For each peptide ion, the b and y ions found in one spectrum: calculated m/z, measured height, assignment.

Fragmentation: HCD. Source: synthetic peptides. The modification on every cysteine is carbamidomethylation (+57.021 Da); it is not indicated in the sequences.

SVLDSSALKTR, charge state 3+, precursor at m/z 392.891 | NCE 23
187.1077 ... 11 b2
381.7271 ... 10 y7^2
404.2616 ... 1 y3
439.2405 ... 15 y8^2
495.7826 ... 100 y9^2
517.3456 ... 2 y4
545.3168 ... 2 y10^2
588.3828 ... 2 y5
675.4148 ... 2 y6
762.4468 ... 4 y7
877.4738 ... 2 y8

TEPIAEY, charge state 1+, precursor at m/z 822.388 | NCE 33
182.0812 ... 12 y1
231.0975 ... 71 b2
311.1237 ... 8 y2
328.1503 ... 52 b3
382.1609 ... 19 y3
441.2344 ... 15 b4
495.2449 ... 4 y4
512.2715 ... 19 b5
592.2977 ... 100 y5
641.3141 ... 5 b6

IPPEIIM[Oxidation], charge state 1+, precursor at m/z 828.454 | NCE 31
166.0532 ... 7 y1
211.1441 ... 28 b2
279.1373 ... 11 y2
308.1969 ... 3 b3
392.2214 ... 3 y3
437.2395 ... 59 b4
550.3235 ... 59 b5
618.3167 ... 22 y5
663.4076 ... 16 b6
715.3695 ... 100 y6

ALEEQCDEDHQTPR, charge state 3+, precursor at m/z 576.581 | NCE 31
175.1190 ... 13 y1
185.1284 ... 53 b2
272.1717 ... 48 y2
314.1711 ... 11 b3
319.6721 ... 6 y5^2
373.2194 ... 41 y3
377.1855 ... 11 y6^2
441.7068 ... 12 y7^2
499.2203 ... 24 y8^2
501.2780 ... 32 y4
579.2357 ... 69 y9^2
638.3369 ... 44 y5
643.2650 ... 32 y10^2
707.7863 ... 60 y11^2
753.3638 ... 23 y6
772.3076 ... 100 y12^2
828.8495 ... 6 y13^2
882.4064 ... 20 y7
997.4333 ... 24 y8
1157.4640 ... 27 y9

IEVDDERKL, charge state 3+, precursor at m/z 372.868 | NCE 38
132.1019 ... 11 y1
243.1339 ... 12 b2
260.1969 ... 19 y2
273.1739 ... 4 y4^2
330.6874 ... 7 y5^2
388.2009 ... 5 y6^2
416.2980 ... 31 y3
493.2511 ... 1 b8^2
545.3406 ... 100 y4
660.3675 ... 35 y5
775.3945 ... 57 y6
874.4629 ... 3 y7

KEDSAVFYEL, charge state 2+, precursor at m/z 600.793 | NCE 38
132.1019 ... 86 y1
258.1448 ... 23 b2
261.1445 ... 10 y2
266.1241 ... 6 b5^2
373.1718 ... 42 b3
460.2038 ... 7 b4
531.2409 ... 39 b5
630.3093 ... 100 b6
777.3777 ... 83 b7
940.4411 ... 15 b8

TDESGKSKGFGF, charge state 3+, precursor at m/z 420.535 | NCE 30
166.0863 ... 54 y1
217.0819 ... 61 b2
223.1077 ... 34 y2
346.1245 ... 2 b3
370.1761 ... 4 y3
385.7134 ... 3 y7^2
414.2242 ... 13 y8^2
457.7402 ... 56 y9^2
522.2615 ... 33 y10^2
547.7593 ... 2 b11^2
555.2925 ... 8 y5
579.7749 ... 100 y11^2
642.3246 ... 32 y6
770.4196 ... 7 y7
827.4410 ... 15 y8
914.4730 ... 18 y9

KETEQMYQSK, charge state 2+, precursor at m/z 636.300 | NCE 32
147.1128 ... 38 y1
234.1448 ... 68 y2
258.1448 ... 26 b2
362.2034 ... 26 y3
525.2667 ... 40 y4
656.3073 ... 38 y5
747.3342 ... 17 b6
784.3658 ... 30 y6
910.3975 ... 26 b7
913.4084 ... 25 y7
1014.4561 ... 100 y8
1038.4561 ... 17 b8
1143.4987 ... 74 y9

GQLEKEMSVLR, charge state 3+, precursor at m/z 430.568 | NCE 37
175.1190 ... 66 y1
186.0873 ... 51 b2
288.2030 ... 44 y2
299.1714 ... 2 b3
387.2714 ... 31 y3
431.7444 ... 11 y7^2
474.3035 ... 100 y4
605.3439 ... 86 y5
685.3515 ... 8 b6
734.3865 ... 99 y6
862.4815 ... 38 y7
991.5241 ... 9 y8

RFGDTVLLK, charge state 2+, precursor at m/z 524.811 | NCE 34
147.1128 ... 52 y1
260.1969 ... 36 y2
289.1401 ... 1 b5^2
338.6743 ... 4 b6^2
373.2809 ... 9 y3
395.2163 ... 2 b7^2
476.2252 ... 27 b4
573.3970 ... 5 y5
577.2729 ... 34 b5
676.3413 ... 93 b6
789.4254 ... 100 b7
892.5139 ... 2 y8
902.5094 ... 31 b8

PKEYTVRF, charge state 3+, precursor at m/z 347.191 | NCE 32
166.0863 ... 15 y1
226.1550 ... 20 b2
322.1874 ... 50 y2
355.1976 ... 22 b3
421.2558 ... 100 y3
522.3035 ... 46 y4
685.3668 ... 12 y5
814.4094 ... 10 y6